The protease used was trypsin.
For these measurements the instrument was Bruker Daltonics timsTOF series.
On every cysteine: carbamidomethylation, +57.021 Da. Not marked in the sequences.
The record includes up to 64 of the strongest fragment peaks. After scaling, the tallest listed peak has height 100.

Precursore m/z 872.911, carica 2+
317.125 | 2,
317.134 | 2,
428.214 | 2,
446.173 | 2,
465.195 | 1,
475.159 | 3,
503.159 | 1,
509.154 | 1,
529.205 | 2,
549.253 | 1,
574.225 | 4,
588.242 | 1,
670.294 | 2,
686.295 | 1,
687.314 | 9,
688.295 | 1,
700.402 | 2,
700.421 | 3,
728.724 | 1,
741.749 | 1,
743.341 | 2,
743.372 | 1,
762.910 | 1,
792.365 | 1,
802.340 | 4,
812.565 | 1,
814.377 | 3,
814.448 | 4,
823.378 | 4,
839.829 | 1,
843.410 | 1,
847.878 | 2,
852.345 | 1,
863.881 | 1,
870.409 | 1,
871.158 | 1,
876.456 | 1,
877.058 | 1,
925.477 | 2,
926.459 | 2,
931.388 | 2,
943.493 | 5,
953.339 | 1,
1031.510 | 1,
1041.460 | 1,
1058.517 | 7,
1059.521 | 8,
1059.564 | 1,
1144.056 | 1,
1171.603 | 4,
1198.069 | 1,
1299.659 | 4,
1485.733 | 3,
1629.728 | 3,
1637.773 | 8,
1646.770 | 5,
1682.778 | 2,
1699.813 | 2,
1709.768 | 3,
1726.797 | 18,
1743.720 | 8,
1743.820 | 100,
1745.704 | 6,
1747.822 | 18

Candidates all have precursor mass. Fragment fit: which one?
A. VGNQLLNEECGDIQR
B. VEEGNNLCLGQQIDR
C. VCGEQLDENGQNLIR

C, VCGEQLDENGQNLIR.

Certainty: very high, 99%
Peak annotations:
b3: 317.125
GEQL internal: 428.214
b4: 446.173
CGEQ internal: 475.159
b5: 574.225
b6-NH3: 670.294
b6: 687.314
y6: 700.402
y13++: 743.372
b7: 802.340
y14-H2O++: 814.377
y7: 814.448
y14++: 823.378
y8-H2O: 925.477
y8-NH3: 926.459
b8: 931.388
y8: 943.493
y9: 1058.517
y9 M+1: 1059.521
y10: 1171.603
y11: 1299.659
y13: 1485.733